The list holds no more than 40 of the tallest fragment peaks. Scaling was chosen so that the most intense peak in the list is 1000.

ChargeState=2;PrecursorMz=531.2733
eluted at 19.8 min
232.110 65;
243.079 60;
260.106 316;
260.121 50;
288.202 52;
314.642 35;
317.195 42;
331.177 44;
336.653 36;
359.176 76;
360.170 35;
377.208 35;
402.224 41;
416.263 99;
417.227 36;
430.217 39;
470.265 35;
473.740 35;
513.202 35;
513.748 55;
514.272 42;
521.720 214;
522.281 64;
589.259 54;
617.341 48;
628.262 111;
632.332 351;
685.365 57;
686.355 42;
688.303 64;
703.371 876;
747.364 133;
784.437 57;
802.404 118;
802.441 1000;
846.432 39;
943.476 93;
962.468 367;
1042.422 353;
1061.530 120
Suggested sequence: VC(cam)VATDVAAR
Chance of being right: 99%
PTMs: carbamidomethylation on C2
Bond coverage: 6 of 9
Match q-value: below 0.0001
Species: Caulobacter vibrioides
Precursor neutral mass: 1060.532 Da
Explained peaks:
m/z 232.110: a2
m/z 260.106: b2
m/z 317.195: y3
m/z 331.177: a3
m/z 359.176: b3
m/z 416.263: y4
m/z 430.217: b4
m/z 632.332: y6
m/z 685.365: y7-H2O
m/z 686.355: y7-NH3
m/z 703.371: y7
m/z 784.437: y8-H2O
m/z 802.441: y8
m/z 962.468: y9

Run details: Species of origin: Caulobacter vibrioides NA1000. Sample conditions: strain: NA1000; medium: PYE. The digest was prepared with trypsin. The data come from timsTOF Pro.